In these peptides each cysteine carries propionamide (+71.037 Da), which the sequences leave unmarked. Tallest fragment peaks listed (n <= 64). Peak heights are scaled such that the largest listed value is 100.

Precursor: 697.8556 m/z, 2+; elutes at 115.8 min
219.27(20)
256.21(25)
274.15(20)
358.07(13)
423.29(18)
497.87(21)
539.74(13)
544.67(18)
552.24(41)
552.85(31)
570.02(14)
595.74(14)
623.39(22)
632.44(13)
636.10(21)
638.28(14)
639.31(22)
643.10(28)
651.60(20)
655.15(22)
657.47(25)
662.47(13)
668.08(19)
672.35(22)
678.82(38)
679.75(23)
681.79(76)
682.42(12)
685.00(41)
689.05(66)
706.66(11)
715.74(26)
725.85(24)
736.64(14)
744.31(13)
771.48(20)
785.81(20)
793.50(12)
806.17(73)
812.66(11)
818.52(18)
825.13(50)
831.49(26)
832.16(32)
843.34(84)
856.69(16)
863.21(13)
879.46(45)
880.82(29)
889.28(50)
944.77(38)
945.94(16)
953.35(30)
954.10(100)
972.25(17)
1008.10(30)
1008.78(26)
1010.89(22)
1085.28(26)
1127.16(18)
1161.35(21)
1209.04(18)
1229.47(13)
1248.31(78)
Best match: DASLEDIVELYK
Match confidence: 0.99
Modifications: none | Formula: C62H99N13O23 | Monoisotopic mass: 1393.6977 Da | Protein: Lactaldehyde reductase (CPZ25_001920, A0A4P9C468) | Residues: 368-379 | Protein's organism: Eubacterium maltosivorans
Ions assigned: {"b8": 843.34, "b11": 1248.31, "p-H2O(2+)": 689.05, "y7": 879.46, "y4": 552.24, "b10": 1085.28, "b3": 274.15, "y3": 423.29, "b9": 972.25, "b7": 744.31}

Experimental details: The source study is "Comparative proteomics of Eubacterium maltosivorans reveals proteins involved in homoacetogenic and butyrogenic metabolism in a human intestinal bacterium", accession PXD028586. Species of origin: Eubacterium maltosivorans. Recorded for this sample: material: cells; time: late exponential phase. The protease here was trypsin. The fragmentation method was CID, and the measurements were made on LTQ Orbitrap. Fragment masses are of low resolution, good to about 0.5 m/z.